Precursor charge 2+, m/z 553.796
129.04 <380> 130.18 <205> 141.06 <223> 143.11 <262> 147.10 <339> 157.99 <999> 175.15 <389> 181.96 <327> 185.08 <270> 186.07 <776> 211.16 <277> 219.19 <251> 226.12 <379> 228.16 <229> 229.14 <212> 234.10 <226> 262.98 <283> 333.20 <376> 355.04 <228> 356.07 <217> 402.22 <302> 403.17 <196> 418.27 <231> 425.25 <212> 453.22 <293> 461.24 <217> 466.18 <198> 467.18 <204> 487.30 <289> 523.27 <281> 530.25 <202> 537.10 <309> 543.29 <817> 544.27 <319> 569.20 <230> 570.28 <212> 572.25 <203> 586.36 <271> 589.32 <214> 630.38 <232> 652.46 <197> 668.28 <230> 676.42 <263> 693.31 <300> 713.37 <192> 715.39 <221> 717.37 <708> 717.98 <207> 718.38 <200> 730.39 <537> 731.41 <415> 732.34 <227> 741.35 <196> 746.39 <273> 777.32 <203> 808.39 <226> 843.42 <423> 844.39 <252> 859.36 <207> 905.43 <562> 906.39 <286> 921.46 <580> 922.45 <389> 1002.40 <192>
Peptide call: NAGFSSPLVSK [0.99]
PTMs: none | Formula: C49H79N13O16 | Calculated monoisotopic mass: 1105.5768 Da | Intensity explained: 35% | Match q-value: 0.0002 | From protein: Methyltransferase type 11 (Tery_1067, Q116Y8) | Residues: 192-202 | Species: Trichodesmium erythraeum
Ion assignments: a2 (157.99), y5 (543.29), b2 (186.07), y7 (717.37), y9 (921.46), y9 isotope (922.45), y1-H2O (129.04), b3-NH3 (226.12), y3 (333.20), y1 (147.10), y5 isotope (544.27), a8 (746.39), y6 (630.38), y2 (234.10), y9++ (461.24)

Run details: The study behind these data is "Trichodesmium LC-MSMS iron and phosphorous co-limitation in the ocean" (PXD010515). organism=Trichodesmium erythraeum IMS101. Proteins were cut into peptides with trypsin. Spectrometer: Orbitrap Fusion. Low-resolution MS/MS; allow 0.5 m/z on fragment masses.